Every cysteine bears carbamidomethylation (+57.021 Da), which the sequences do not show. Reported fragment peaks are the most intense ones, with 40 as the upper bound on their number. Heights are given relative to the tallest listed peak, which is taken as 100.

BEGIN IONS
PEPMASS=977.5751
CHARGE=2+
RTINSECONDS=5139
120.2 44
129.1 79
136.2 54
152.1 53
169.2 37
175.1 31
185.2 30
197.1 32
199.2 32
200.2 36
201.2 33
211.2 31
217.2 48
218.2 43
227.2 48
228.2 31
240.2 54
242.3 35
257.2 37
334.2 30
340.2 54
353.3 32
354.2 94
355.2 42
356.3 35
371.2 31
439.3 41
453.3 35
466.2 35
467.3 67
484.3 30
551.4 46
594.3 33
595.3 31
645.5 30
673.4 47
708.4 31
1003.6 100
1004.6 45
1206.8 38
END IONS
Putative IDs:
#1 QQNLQILIPELIGYLAK [90%]
Modified residues: none | Formula: C91H152N22O25 | Precursor mass error: +2.9 ppm | Share of listed intensity explained: 47% | Bond coverage: 5 of 16 | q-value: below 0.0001 | From protein: DNA mismatch repair protein MutL (mutL, Q8XDN4) | Position in protein: 532-548 | Taxon: Escherichia coli
Peaks accounted for: y1-H2O (129.1), immonium Y (136.2), y2-H2O (200.2), b2-NH3 (240.2), b2 (257.2), b3-H2O (353.3), b3-NH3 (354.2), b3 (371.2), b4-H2O (466.2), b4-NH3 (467.3), b4 (484.3), y5 (551.4), b5-H2O (594.3), b6-NH3 (708.4), y9 (1003.6), y9 13C (1004.6)

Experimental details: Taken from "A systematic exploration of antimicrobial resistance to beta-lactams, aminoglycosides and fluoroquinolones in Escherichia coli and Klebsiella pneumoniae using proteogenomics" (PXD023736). Species of origin: Escherichia coli. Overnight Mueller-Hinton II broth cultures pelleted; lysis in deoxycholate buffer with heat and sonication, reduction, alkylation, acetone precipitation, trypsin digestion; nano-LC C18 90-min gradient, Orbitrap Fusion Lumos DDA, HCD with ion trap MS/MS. Sample conditions: material: cell pellet; medium: Mueller-Hinton II broth; time: overnight culture. Enzymatic digestion was performed using trypsin. Acquisition: HCD on Orbitrap Fusion Lumos. MS2 resolution: low (0.5 m/z tolerance).